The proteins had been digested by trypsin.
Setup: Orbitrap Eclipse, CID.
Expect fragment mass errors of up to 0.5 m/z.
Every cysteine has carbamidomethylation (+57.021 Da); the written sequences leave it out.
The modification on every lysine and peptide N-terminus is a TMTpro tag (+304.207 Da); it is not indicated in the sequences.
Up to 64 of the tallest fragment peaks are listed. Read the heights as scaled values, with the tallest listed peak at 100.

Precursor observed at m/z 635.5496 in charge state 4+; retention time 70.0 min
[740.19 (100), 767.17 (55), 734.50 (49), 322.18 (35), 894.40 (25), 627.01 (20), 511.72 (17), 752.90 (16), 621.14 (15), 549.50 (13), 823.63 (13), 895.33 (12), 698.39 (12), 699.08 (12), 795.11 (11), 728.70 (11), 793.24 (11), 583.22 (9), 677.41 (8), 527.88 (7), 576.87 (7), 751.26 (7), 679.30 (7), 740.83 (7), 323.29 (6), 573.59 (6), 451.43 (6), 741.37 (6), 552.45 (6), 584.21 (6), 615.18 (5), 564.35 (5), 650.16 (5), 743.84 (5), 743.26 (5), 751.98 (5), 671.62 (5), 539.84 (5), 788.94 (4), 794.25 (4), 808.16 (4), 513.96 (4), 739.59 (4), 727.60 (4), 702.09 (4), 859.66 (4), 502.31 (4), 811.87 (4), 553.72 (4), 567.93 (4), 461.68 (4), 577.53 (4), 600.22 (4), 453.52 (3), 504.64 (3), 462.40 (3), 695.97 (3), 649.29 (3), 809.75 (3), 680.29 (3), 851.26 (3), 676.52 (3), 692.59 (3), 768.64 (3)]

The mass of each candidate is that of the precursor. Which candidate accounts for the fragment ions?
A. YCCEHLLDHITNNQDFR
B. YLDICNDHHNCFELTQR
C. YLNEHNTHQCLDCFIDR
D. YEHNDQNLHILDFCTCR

A

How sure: 99%
Interpreted peaks:
322.18  y2
511.72  b9^3
549.50  b10^3
583.22  b11^3
621.14  b12^3 or y10-H2O^2
679.30  y5
680.29  y5+i
698.39  b8^2
740.19  b15^3
767.17  b9^2
793.24  y6
794.25  y6+i
823.63  b10^2
894.40  y7
895.33  y7+i